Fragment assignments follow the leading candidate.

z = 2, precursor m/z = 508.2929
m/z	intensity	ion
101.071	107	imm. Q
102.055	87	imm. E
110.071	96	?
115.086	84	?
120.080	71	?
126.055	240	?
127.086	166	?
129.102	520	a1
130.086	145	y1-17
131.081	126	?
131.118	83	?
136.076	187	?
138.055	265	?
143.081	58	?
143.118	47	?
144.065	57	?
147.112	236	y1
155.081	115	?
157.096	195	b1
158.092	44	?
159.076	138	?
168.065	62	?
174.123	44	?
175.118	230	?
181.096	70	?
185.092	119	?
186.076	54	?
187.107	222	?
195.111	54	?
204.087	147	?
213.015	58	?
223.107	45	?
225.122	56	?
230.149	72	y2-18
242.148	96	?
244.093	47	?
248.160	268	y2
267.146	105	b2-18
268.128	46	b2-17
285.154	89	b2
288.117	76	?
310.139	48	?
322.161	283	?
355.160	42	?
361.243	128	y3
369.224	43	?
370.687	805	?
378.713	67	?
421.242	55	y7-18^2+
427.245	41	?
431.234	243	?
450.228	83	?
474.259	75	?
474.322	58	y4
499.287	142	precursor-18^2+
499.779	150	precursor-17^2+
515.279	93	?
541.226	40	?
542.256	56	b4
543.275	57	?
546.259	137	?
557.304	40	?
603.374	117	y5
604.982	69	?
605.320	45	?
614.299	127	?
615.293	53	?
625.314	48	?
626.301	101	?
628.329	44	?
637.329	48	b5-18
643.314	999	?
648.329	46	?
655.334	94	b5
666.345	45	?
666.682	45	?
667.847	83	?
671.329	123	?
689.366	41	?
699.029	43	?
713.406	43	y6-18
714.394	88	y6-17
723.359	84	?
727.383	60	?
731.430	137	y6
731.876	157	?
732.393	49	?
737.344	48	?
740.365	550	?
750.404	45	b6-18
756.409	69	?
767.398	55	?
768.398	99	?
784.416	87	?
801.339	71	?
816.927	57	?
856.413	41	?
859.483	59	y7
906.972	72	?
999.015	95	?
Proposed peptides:
- (fo)-KQQEILTK: 85%
Mods: formylation on the N-terminus
Calculated monoisotopic mass: 1014.5710 Da
Matched intensity: 26%
Bonds covered: 7 of 7
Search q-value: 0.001
Precursor neutral mass: 1014.571 Da

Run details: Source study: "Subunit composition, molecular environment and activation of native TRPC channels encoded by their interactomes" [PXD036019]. The study's record names Mus musculus and Rattus norvegicus. Conditions of this sample: material: brain plasma membrane-enriched fraction; genotype: TRPC1 knockout; treatment: affinity purification with anti-TRPC1 antibodies (1A+1B); extract: solubilised in ComplexioLyte CL-91. The peptides result from digestion with trypsin.